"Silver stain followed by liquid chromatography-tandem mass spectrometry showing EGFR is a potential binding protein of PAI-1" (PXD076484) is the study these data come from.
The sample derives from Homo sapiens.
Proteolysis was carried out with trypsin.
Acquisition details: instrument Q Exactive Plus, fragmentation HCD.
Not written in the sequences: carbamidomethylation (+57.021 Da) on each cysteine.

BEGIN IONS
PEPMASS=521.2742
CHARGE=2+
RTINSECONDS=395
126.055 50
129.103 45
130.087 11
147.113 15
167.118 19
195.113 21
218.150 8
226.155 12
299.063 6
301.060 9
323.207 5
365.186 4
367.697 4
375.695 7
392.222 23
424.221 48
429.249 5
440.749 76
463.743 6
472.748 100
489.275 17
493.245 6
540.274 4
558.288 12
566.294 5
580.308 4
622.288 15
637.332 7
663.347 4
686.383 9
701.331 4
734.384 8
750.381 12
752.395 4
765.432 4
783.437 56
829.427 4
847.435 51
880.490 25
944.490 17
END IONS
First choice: PPPKEQM[Oxidation]AK (near certain)
PTMs: oxidation on M7
Precursor mass error: +1.3 ppm
Bond coverage: 8 of 8
Specificity: one end was not made by the enzyme
Peak assignments: y1 (147.113) | y2 (218.150) | y3 (365.186) | y4 (493.245) | y5 (622.288) | y6 (750.381) | y6++ (375.695) | y7 (847.435) | y7++ (424.221) | y8 (944.490) | y8++ (472.748) | b2 (195.113) | y1-H2O (129.103) | y1-NH3 (130.087) | y4-CH4SO (429.249) | y5-CH4SO (558.288) | y6-CH4SO (686.383) | y7-CH4SO (783.437) | y7-H2O (829.427) | y7-CH4SO++ (392.222) | y8-CH4SO (880.490) | y8-CH4SO++ (440.749) | y8-H2O++ (463.743) | a2 (167.118) | prec-CH4SO++ (489.275) | internal PK (226.155) | internal PPK (323.207) | internal PPKEQ (580.308) | internal PKEQM[Oxidation]A (701.331)